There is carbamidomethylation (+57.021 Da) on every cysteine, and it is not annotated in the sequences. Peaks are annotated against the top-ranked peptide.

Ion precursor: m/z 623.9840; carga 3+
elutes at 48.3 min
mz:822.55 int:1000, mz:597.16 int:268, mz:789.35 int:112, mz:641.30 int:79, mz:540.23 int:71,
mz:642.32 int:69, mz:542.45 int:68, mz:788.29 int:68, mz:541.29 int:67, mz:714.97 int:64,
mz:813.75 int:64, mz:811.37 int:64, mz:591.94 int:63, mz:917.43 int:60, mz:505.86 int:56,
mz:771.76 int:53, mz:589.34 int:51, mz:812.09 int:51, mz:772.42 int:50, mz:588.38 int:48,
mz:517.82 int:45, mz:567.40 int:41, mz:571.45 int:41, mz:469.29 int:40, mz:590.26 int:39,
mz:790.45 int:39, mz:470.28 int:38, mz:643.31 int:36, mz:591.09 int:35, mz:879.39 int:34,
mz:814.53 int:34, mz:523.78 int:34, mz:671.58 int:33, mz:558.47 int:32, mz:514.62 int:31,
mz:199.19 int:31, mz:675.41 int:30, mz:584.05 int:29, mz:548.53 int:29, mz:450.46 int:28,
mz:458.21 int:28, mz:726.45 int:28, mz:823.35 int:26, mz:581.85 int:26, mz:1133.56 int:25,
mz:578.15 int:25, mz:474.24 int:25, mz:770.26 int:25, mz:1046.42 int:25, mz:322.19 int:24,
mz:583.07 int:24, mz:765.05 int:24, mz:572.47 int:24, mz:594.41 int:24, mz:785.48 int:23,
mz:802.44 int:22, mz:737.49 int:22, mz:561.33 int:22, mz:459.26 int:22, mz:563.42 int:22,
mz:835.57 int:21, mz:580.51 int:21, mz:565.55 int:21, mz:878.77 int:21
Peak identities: 474.24 y4+; 589.34 y5+ +N(+0.98); 714.97 y12++; 822.55 y14++ +TN; 199.19 a2+
Top candidate: LITNSEEIAFYN(+0.98)GNKR
How sure: 80%
Lower-ranked matches: LITNSEEIAFYNGN(+0.98)KR (5%)
Measured neutral mass: 1868.930 Da

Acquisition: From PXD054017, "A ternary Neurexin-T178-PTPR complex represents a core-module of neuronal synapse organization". The study covers Mus musculus and Rattus norvegicus. Experimental condition: material: brain membrane fraction; treatment: affinity purification with anti-NRX1-3; method: Orbitrap Elite, CID top10. Proteins were cut into peptides with trypsin. Precursor fragmentation: CID. Expect fragment mass errors of up to 0.5 m/z.